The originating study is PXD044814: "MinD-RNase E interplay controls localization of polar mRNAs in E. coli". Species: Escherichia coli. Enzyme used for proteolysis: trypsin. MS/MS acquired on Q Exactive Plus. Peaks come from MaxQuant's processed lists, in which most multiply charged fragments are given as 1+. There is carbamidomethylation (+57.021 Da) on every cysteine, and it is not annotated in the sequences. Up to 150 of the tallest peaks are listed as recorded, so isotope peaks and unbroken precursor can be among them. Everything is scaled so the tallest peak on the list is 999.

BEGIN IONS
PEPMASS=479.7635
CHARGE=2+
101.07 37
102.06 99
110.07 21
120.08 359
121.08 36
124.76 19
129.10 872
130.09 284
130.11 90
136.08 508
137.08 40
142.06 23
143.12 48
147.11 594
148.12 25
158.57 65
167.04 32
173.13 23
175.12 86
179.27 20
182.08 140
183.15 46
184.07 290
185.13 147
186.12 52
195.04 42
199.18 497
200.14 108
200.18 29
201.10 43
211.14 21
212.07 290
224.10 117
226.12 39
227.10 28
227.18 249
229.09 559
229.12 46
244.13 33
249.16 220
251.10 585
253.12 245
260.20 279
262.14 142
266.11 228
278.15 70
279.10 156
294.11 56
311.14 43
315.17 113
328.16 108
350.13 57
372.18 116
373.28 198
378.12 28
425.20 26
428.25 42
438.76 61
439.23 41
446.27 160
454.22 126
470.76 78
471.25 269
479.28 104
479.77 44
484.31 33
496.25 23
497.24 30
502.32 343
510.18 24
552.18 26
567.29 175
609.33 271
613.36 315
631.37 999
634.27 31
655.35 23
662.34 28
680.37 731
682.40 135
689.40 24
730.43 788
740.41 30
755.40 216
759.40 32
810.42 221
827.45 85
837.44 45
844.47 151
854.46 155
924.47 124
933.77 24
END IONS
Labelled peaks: 147.11 (y1 +K); 260.20 (y2 +L); 373.28 (y3 +L); 502.32 (y4 +E); 631.37 (y5 +E); 730.43 (y6 +V); 844.47 (y7 +N); 229.09 (b2 +NN); 328.16 (b3 +V); 129.10 (y1-H2O); 130.09 (y1-NH3); 484.31 (y4-H2O); 613.36 (y5-H2O); 827.45 (y7-NH3); 212.07 (b2-NH3); 311.14 (b3-NH3); 201.10 (a2); 470.76 (parent-H2O 2+); 471.25 (parent-NH3 2+); 372.18 (int(EEL)); 102.06 (Imm-E); 130.11 (y1-H2O isotope); 148.12 (y1 isotope)
Candidate: NNVEELLK
Match confidence: very high
Mods: none
Calculated monoisotopic mass: 957.5131 Da
Precursor error: -0.7 ppm
Intensity explained: 45%
Bond coverage: 7 of 7
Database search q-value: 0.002
From protein: Penicillin-binding protein activator LpoA (lpoA, P45464)
Location: 390-397
Taxon: Escherichia coli
Precursor neutral mass: 957.512 Da
Order not fixed by the main ion series: none